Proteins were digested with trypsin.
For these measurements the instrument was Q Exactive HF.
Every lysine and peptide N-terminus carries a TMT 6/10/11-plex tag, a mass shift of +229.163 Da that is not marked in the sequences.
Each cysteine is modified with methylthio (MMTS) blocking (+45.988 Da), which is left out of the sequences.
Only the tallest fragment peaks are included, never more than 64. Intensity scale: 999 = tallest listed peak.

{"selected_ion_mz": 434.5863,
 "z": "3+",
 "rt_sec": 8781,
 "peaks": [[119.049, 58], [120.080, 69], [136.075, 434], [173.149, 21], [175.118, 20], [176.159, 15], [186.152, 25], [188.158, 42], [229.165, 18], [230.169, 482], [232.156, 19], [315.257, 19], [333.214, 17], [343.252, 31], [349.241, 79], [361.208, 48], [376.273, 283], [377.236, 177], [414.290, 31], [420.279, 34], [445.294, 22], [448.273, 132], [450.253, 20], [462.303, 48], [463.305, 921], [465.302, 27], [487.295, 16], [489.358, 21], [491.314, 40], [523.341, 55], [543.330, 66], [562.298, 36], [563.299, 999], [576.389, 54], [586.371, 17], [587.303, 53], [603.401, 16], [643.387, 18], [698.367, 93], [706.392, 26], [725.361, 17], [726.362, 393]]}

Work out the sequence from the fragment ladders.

The neutral mass of the precursor (m/z 434.5863, 3+) is 1300.737 Da.

Start at 19.018 (water plus a proton) and follow the y series from the C-terminus:
y1 376.273: +357.255 = K(+229.16)
y2 463.305: +87.032 = S
y3 576.389: +113.084 = L/I
Difference between MH+ and the last y ion: 725.36 = an unresolved gap

The b series is read from the N-terminus and starts from a proton (1.007):
b1 377.236: +376.229 = F with the terminal +229.16
b2 448.273: +71.037 = A
b3 563.299: +115.026 = D
b4 726.362: +163.063 = Y
The last b ion falls 557.37 short of MH+ minus water, which corresponds to an unresolved gap

The assignment is FADYISK, and calculation gives its mass as 1300.743 Da. The ladders do not distinguish L from I.

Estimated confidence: 99%
Assigned peaks: 376.273 = y1, 463.305 = y2, 232.156 = y2++, 576.389 = y3, 377.236 = b1, 448.273 = b2, 563.299 = b3, 726.362 = b4, 445.294 = y2-H2O, 349.241 = a1, 420.279 = a2, 698.367 = a4, 120.080 = imm. F, 136.075 = imm. Y, 230.169 = intact tag